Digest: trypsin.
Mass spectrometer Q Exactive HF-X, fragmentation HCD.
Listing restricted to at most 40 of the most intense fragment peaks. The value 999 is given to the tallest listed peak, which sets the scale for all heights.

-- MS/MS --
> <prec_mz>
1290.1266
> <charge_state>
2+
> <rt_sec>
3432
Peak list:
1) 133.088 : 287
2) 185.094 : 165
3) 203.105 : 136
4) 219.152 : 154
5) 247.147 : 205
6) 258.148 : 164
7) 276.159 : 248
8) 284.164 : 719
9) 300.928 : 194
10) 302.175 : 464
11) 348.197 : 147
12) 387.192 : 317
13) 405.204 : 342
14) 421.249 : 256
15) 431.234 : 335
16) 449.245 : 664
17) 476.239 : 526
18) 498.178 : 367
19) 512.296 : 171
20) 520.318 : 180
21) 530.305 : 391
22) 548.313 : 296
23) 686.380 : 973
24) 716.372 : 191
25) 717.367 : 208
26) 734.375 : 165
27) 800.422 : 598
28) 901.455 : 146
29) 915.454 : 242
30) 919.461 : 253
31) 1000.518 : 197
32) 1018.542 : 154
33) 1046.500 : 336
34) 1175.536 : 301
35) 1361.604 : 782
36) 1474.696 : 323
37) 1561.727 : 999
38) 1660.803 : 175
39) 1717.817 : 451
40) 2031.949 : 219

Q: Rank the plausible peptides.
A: TTVFVGEQGVSLADEMDNPLAEEK
Match confidence: near certain

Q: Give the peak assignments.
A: y2 (276.159), y3 (405.204), y4 (476.239), y6 (686.380), y7 (800.422), y8 (915.454), y9 (1046.500), y10 (1175.536), y12 (1361.604), y13 (1474.696), y14 (1561.727), y15 (1660.803), y16 (1717.817), y19 (2031.949), b2 (203.105), b3 (302.175), b4 (449.245), b5 (548.313), b7 (734.375), b9 (919.461), b10 (1018.542), y2-H2O (258.148), y3-H2O (387.192), b2-H2O (185.094), b3-H2O (284.164), b4-H2O (431.234), b5-H2O (530.305), b7-H2O (716.372), b9-H2O (901.455), b10-H2O (1000.518), a4 (421.249), a5 (520.318), int VF-CO (219.152), int VF (247.147), int TVF (348.197)

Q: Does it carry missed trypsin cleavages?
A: No site was missed.